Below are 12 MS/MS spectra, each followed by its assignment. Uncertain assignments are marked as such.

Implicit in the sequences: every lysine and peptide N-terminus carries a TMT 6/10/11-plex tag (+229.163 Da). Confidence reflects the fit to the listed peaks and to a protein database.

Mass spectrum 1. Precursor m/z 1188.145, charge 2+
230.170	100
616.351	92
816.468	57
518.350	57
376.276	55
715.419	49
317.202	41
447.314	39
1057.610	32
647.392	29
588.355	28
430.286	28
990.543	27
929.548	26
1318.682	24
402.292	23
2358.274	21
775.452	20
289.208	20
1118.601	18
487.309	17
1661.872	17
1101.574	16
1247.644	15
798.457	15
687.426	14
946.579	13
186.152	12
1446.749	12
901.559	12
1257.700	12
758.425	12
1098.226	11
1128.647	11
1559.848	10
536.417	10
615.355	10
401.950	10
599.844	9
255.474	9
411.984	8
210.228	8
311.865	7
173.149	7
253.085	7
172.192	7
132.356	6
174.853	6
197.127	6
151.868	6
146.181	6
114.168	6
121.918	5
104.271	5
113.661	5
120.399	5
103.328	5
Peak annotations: 230.170 = cleaved tag, 616.351 = b4, 816.468 = b6, 518.350 = y3, 376.276 = y1, 715.419 = b5, 317.202 = b1, 447.314 = y2, 1057.610 = b8, 647.392 = y4, 588.355 = a4, 430.286 = b2, 990.543 = y7, 929.548 = b7, 1318.682 = y10, 402.292 = a2, 775.452 = y5, 289.208 = a1, 1118.601 = y8, 487.309 = b3, 1101.574 = y8-17, 1247.644 = y9, 798.457 = b6-18, 687.426 = a5, 1446.749 = y11, 901.559 = a7, 1257.700 = b10, 758.425 = y5-17, 1128.647 = b9
Peptide: SIGEVTLQAEQSQQEAAK
Est. probability: 99%
Competing matches: nothing close
Elemental formula: C95[13C]8H173N25[15N]2O36
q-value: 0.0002
Protein match: CAP-Gly domain containing linker protein 1 (CLIP1, A0A8C0PT17)
Organism: Canis lupus
Measured neutral mass: 2374.275 Da

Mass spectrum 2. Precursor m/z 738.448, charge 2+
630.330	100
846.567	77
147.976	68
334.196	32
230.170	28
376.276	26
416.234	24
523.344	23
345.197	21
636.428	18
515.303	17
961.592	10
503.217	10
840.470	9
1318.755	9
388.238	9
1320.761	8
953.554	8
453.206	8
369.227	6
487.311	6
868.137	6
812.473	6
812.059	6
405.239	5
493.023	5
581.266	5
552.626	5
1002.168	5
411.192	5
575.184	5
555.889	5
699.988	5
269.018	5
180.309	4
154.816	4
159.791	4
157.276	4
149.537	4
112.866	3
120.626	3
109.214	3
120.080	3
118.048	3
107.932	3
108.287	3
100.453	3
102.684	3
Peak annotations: 630.330 = b4, 846.567 = y5, 230.170 = cleaved tag, 376.276 = y1, 416.234 = b2, 523.344 = y2, 345.197 = b1, 636.428 = y3, 515.303 = b3, 961.592 = y6, 840.470 = b6, 388.238 = a2, 953.554 = b7, 487.311 = a3, 812.473 = a6, 120.080 = immonium F
Peptide: DAVDPLLFK
Est. probability: 99%
Competing matches: nothing close
Elemental formula: C64[13C]8H116N12[15N]2O18
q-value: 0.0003
Protein match: Bromodomain adjacent to zinc finger domain protein 1A (BAZ1A, A0A8C0SR45)
Organism: Canis lupus
Measured neutral mass: 1474.881 Da

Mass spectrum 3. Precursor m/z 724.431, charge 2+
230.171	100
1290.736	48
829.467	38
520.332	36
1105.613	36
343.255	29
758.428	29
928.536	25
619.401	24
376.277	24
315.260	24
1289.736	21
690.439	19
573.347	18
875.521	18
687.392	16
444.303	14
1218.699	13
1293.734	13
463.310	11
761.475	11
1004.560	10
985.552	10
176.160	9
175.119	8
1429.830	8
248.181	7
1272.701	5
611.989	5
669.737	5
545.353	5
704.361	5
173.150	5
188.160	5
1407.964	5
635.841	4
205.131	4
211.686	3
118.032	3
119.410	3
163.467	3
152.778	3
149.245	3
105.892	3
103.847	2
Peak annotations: 230.171 = cleaved tag, 829.467 = b6, 520.332 = y3, 1105.613 = y9, 343.255 = b1, 758.428 = b5, 928.536 = b7, 619.401 = y4, 376.277 = y1, 315.260 = a1, 690.439 = y5, 573.347 = b3, 875.521 = y7, 687.392 = b4, 444.303 = b2, 463.310 = y2, 761.475 = y6, 1004.560 = y8, 985.552 = b8, 545.353 = a3
Peptide: ITENAAVGSK
Est. probability: 99%
Competing matches: nothing close
Elemental formula: C57[13C]8H112N14[15N]2O20
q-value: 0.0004
Protein match: Desmocollin 3 (DSC3, A0A8C0SKK9)
Organism: Canis lupus
Measured neutral mass: 1446.847 Da

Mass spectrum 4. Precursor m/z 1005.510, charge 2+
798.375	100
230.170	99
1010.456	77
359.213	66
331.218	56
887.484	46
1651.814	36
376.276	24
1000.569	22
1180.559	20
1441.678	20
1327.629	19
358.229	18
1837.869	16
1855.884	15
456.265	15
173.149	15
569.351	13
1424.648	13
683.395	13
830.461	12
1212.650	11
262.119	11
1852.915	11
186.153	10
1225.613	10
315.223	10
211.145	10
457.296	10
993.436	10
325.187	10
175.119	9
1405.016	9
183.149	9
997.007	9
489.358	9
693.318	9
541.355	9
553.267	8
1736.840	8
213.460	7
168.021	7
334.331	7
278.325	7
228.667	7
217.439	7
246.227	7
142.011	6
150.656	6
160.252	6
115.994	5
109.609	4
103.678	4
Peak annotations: 798.375 = y8, 230.170 = cleaved tag, 1010.456 = y10, 359.213 = b1, 331.218 = a1, 887.484 = b6, 1651.814 = y16, 1000.569 = b7, 1180.559 = y12, 1441.678 = y14, 1327.629 = y13, 456.265 = b2, 569.351 = b3, 1424.648 = y14-17, 683.395 = b4, 830.461 = b5, 1212.650 = b9, 262.119 = NF internal, 211.145 = PL internal, 993.436 = y10-17, 325.187 = PLN internal, 175.119 = y1, 183.149 = PL-28 internal, 997.007 = precursor-17(2+), 541.355 = a3, 553.267 = y5
Peptide: EPLNFGIPDGSTGFSSR
Est. probability: 99%
Competing matches: nothing close
Elemental formula: C86[13C]4H137N22[15N]O29
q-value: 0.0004
Protein match: Receptor-binding cancer antigen expressed on SiSo cells (EBAG9, Q865S0)
Organism: Canis lupus
Measured neutral mass: 2009.005 Da

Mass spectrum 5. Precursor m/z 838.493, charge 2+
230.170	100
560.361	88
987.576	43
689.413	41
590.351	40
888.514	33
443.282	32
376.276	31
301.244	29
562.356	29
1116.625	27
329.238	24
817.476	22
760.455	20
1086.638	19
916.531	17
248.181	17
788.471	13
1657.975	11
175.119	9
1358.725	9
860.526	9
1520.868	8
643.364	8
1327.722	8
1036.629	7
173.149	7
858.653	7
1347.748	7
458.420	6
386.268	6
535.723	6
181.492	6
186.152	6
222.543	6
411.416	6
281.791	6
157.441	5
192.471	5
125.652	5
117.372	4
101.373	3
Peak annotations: 230.170 = cleaved tag, 560.361 = y3, 987.576 = b8, 689.413 = b4, 590.351 = b3, 888.514 = b7, 443.282 = b2, 376.276 = y1, 301.244 = a1, 562.356 = a3, 1116.625 = b9, 329.238 = b1, 817.476 = b6, 760.455 = b5, 1086.638 = y9, 916.531 = y7, 788.471 = y5, 1347.748 = y11
Peptide: VNFVAGAVEPSK
Est. probability: 99%
Competing matches: nothing close
Elemental formula: C71[13C]8H128N16[15N]2O21
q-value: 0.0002
Protein match: V-type proton ATPase subunit a (TCIRG1, A0A8C0S1E8)
Organism: Canis lupus
Measured neutral mass: 1674.971 Da

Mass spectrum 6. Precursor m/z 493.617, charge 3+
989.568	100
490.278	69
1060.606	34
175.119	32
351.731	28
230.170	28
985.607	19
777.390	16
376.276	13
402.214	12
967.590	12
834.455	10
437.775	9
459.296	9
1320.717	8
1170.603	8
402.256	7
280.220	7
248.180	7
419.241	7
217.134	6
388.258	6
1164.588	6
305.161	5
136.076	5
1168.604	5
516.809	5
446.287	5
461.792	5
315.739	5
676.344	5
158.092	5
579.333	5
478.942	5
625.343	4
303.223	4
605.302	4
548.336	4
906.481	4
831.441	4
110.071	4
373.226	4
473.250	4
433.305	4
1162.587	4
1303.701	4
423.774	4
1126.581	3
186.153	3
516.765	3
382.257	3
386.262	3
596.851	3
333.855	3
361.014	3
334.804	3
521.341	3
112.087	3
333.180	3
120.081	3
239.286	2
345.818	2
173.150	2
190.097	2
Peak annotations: 989.568 = b5, 490.278 = y4, 1060.606 = b6, 175.119 = y1, 351.731 = b2(2+), 230.170 = cleaved tag, 777.390 = y7, 402.214 = y3-17, 437.775 = b4(2+), 402.256 = b3(2+), 419.241 = y3, 305.161 = y2-17, 676.344 = y6, 158.092 = y1-17, 579.333 = b7(2+), 605.302 = y5, 473.250 = y4-17, 112.087 = immonium R-17, 120.081 = immonium F
Peptide: KDTADAPFR
Est. probability: 99%
Competing matches: nothing close
Elemental formula: C60[13C]8H109N15[15N]2O19
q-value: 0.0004
Measured neutral mass: 1477.829 Da

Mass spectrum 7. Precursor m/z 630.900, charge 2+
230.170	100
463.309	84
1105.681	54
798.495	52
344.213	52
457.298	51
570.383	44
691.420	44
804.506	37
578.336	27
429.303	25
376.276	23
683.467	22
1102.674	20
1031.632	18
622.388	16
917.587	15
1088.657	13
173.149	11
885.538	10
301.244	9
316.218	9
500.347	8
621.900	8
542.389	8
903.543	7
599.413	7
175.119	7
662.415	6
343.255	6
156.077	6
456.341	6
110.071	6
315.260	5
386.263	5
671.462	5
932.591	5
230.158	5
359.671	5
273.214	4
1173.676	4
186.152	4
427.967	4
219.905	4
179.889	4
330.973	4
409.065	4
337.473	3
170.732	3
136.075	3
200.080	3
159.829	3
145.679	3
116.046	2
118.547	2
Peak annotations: 230.170 = cleaved tag, 463.309 = y2, 798.495 = b5, 344.213 = b1, 457.298 = b2, 570.383 = b3, 691.420 = y4, 804.506 = y5, 578.336 = y3, 429.303 = a2, 376.276 = y1, 683.467 = b4, 622.388 = precursor-17(2+), 917.587 = y6, 316.218 = a1, 621.900 = precursor-18(2+), 542.389 = a3
Peptide: NILLDSK
Est. probability: 50%
Competing matches: NLLLDSK [50%]
Measured neutral mass: 1259.785 Da

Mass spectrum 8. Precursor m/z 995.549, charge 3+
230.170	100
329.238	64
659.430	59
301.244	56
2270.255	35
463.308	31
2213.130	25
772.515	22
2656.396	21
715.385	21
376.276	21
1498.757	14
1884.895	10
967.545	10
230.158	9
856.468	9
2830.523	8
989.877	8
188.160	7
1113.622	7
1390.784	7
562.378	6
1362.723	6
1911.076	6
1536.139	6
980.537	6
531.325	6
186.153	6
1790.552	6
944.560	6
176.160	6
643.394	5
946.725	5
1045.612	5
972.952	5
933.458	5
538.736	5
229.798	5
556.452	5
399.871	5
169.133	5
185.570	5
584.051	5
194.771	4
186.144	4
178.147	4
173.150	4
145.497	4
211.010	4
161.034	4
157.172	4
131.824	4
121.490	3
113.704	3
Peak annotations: 230.170 = cleaved tag, 329.238 = b1, 659.430 = y4, 301.244 = a1, 2270.255 = y21, 463.308 = y2, 2213.130 = b21, 772.515 = y5, 2656.396 = y25, 715.385 = b5, 376.276 = y1, 967.545 = b7-17, 989.877 = precursor-17(3+), 562.378 = y3, 944.560 = y7, 1045.612 = y8
Peptide: VPSSDLRPGGATVEGSLSTGDLPVSK
Est. probability: 90%
Competing matches: nothing close
Elemental formula: C123[13C]8H220N32[15N]2O44
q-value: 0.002
Protein match: Uncharacterized protein (A0A8I3PJM3)
Organism: Canis lupus
Measured neutral mass: 2983.625 Da

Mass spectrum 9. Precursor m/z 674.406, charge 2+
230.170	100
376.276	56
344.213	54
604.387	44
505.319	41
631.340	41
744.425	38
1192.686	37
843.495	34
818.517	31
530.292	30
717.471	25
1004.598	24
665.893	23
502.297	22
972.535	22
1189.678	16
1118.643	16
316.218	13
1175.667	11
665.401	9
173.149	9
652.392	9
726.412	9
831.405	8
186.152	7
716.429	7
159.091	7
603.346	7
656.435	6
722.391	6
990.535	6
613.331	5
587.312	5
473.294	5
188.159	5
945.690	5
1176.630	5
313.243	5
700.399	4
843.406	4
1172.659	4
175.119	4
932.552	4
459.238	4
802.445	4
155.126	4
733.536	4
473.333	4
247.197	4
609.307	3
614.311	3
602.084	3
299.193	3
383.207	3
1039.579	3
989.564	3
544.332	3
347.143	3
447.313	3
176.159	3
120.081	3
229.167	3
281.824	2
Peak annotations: 230.170 = cleaved tag, 376.276 = y1, 344.213 = b1, 604.387 = y3, 505.319 = y2, 631.340 = b3, 744.425 = b4, 843.495 = b5, 818.517 = y5, 530.292 = b2, 717.471 = y4, 1004.598 = y6, 665.893 = precursor-17(2+), 502.297 = a2, 972.535 = b6, 316.218 = a1, 665.401 = precursor-18(2+), 726.412 = b4-18, 716.429 = a4, 159.091 = immonium W, 603.346 = a3, 613.331 = b3-18, 614.311 = b3-17
Peptide: NWTLVEK
Est. probability: 99%
Competing matches: nothing close
Elemental formula: C57[13C]8H104N12[15N]2O16
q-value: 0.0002
Protein match: Adenosine kinase (ADK, A0A8C0Q1S8)
Organism: Canis lupus
Measured neutral mass: 1346.797 Da

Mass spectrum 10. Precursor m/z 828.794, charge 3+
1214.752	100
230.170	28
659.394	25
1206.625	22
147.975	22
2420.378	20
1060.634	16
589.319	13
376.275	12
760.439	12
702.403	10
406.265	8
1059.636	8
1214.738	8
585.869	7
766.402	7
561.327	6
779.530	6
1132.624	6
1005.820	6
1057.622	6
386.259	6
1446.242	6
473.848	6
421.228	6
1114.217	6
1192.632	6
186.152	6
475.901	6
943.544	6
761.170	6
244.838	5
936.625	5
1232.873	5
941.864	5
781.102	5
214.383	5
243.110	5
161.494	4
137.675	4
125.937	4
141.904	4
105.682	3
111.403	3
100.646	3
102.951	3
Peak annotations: 1214.752 = y7, 230.170 = cleaved tag, 659.394 = y4, 1206.625 = b8-64, 589.319 = b3-64, 376.275 = y1, 760.439 = y5, 702.403 = b4-64, 766.402 = b4
Peptide: M[Oxidation]FEIIFEDPKTPGEK
Est. probability: 90%
Competing matches: nothing close
Elemental formula: C106[13C]12H185N20[15N]3O32S
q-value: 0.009
Protein match: Bifunctional glutamate/proline--tRNA ligase (EPRS1, A0A8P0SFT2)
Organism: Canis lupus
Measured neutral mass: 2483.360 Da

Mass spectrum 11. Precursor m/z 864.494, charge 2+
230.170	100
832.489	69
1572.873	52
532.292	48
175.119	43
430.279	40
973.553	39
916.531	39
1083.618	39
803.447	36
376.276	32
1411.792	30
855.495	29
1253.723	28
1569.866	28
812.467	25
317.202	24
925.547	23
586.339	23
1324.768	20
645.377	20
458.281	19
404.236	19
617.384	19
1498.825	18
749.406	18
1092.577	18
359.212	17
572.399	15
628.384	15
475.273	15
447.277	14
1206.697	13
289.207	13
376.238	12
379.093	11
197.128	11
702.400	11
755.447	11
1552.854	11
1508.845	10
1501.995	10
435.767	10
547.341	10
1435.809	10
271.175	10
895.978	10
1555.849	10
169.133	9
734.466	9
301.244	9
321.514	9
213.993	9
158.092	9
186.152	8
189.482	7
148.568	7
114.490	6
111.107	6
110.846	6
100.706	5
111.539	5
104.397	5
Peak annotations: 230.170 = cleaved tag, 532.292 = b4, 175.119 = y1, 430.279 = y4, 973.553 = b9, 916.531 = b8, 1083.618 = y11, 803.447 = b7, 1411.792 = y15, 855.495 = precursor-18(2+), 1253.723 = y13, 812.467 = y8, 317.202 = b1, 925.547 = y9, 1324.768 = y14, 645.377 = b5, 404.236 = b2, 617.384 = a5, 475.273 = b3, 447.277 = a3, 289.207 = a1, 376.238 = a2, 197.128 = PV internal, 702.400 = b6, 755.447 = y7, 271.175 = y2-17, 169.133 = PV-28 internal, 158.092 = y1-17
Peptide: SSAGLGTIGPVEAAIR
Est. probability: 99%
Competing matches: nothing close
Elemental formula: C72[13C]4H131N20[15N]O24
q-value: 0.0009
Protein match: BolA-like protein 1 (BOLA1, A0A8C0QH85)
Organism: Canis lupus
Measured neutral mass: 1726.973 Da

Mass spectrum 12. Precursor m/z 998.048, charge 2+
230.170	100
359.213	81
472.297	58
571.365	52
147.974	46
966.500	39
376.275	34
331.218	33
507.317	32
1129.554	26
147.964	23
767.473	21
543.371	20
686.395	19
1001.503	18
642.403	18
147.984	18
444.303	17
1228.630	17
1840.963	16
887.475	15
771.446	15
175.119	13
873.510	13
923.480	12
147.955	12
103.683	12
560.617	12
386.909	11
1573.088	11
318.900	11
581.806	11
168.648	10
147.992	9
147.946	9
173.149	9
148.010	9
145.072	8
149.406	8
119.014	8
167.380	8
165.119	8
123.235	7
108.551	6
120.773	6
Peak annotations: 230.170 = cleaved tag, 359.213 = b1, 472.297 = b2, 571.365 = b3, 376.275 = y1, 331.218 = a1, 507.317 = y2, 1129.554 = b8, 767.473 = y4, 543.371 = a3, 1001.503 = b7, 642.403 = b4, 444.303 = a2, 1228.630 = b9, 771.446 = b5
Peptide: EIVAEDDQVFLMK
Est. probability: 99%
Competing matches: nothing close
Elemental formula: C84[13C]8H149N17[15N]2O27S
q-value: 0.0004
Measured neutral mass: 1994.081 Da

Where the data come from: Source species: Canis lupus familiaris. Digestion: trypsin. Recorded on Orbitrap Fusion Lumos.